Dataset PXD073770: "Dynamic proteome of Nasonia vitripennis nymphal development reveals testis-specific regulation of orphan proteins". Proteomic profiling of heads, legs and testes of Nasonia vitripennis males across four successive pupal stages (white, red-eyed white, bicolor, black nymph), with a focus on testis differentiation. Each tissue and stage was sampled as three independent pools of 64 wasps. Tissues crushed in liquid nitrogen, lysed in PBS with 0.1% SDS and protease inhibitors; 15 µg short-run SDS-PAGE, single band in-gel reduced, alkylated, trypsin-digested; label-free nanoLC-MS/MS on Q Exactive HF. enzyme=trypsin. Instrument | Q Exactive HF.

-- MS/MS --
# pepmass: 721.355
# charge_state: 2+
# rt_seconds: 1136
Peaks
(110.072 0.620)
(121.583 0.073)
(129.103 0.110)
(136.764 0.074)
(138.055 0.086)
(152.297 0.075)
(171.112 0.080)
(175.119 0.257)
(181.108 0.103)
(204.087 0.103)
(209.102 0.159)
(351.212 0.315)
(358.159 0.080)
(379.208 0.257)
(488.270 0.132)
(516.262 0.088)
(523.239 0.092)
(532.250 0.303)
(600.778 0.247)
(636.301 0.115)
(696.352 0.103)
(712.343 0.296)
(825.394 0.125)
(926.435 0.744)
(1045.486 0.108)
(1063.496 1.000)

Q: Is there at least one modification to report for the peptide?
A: Yes, the peptide is modified: carbamidomethylation on C8.

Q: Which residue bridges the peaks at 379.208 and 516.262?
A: The two peaks differ by 137.054; this matches histidine (H), residue mass 137.059.

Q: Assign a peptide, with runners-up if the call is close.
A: AVAHHTEC[+57.0215]TFIR
Match confidence: 0.99

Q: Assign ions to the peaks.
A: imm. H = 110.072, b2 = 171.112, y1 = 175.119, int. AH-CO = 181.108, int. AH = 209.102, a4 = 351.212, b4 = 379.208, a5 = 488.270, b5 = 516.262, y8-H2O 2+ = 523.239, y8 2+ = 532.250, y9 2+ = 600.778, y10 2+ = 636.301, y5 = 696.352, precursor-H2O 2+ = 712.343, y6 = 825.394, y7 = 926.435, y8-H2O = 1045.486, y8 = 1063.496